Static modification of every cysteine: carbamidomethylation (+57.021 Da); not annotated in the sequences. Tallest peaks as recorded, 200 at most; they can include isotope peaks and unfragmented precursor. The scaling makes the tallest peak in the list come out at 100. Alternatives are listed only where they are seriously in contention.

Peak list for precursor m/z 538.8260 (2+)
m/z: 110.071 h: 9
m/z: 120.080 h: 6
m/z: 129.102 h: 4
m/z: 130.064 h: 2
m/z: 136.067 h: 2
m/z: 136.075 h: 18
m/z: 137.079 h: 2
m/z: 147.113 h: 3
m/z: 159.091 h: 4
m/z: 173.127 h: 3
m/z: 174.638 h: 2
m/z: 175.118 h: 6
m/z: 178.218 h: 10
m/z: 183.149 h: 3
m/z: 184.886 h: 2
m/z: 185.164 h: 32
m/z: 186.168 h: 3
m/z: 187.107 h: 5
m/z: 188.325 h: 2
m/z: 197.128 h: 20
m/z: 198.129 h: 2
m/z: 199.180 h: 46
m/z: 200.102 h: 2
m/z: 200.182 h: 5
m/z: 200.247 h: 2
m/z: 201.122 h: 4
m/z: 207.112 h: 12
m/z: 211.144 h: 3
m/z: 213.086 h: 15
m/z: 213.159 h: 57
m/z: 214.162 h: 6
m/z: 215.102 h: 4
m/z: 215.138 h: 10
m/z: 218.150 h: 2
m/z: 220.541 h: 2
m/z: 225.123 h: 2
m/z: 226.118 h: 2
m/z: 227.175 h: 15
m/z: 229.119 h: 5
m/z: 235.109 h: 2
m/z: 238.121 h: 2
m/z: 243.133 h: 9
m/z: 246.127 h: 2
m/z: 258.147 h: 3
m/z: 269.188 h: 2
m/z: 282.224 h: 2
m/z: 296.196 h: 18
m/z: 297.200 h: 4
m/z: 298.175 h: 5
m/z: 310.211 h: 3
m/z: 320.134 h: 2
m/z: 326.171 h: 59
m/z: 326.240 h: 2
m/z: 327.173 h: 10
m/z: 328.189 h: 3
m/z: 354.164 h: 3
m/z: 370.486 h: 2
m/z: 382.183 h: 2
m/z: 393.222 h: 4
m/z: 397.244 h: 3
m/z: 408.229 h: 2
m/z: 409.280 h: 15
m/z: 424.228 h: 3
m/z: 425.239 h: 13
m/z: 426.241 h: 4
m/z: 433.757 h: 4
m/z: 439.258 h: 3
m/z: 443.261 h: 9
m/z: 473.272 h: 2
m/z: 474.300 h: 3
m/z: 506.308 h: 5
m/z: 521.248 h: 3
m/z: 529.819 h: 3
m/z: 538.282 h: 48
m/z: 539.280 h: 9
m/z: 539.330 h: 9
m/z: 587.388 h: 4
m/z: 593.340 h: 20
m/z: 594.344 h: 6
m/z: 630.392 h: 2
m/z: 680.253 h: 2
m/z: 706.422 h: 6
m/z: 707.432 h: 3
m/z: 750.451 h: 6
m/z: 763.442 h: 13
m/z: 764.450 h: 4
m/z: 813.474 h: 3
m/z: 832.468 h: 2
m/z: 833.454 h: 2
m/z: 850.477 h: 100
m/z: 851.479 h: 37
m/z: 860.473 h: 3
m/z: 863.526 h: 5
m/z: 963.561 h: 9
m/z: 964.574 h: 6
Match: LLSIKEAFR
Chance of being right: 95%
Modified residues: none; Calculated mass: 1075.6390 Da; Precursor error: -1.4 ppm; Backbone bonds with an ion: 5 of 8; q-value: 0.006; Protein match: Condensin complex subunit 3 (NCAPG, Q9BPX3); Organism: Homo sapiens; Observed mass: 1075.637 Da
Matched peaks: 850.48 (y7), 199.18 (a2), 851.48 (y7 isotope), 296.20 (b3-H2O), 227.18 (b2), 409.28 (b4-H2O), 763.44 (y6), 443.26 (b8-NH3²⁺), 963.56 (y8), 175.12 (y1), 120.08 (immonium F), 200.18 (a2 isotope), 764.45 (y6 isotope), 393.22 (y3), 297.20 (b3-H2O isotope), 529.82 (precursor-H2O²⁺), 833.45 (y7-NH3), 269.19 (b5-H2O²⁺), 832.47 (y7-H2O)

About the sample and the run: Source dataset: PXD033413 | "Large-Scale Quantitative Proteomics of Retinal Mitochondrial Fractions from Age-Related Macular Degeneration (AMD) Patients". Biological source: Homo sapiens. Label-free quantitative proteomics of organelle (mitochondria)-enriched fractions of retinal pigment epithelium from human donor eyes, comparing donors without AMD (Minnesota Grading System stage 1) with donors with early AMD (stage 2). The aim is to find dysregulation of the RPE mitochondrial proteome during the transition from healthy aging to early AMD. The enzyme used for digestion was trypsin. Tandem mass spectra were obtained on Orbitrap Fusion Lumos.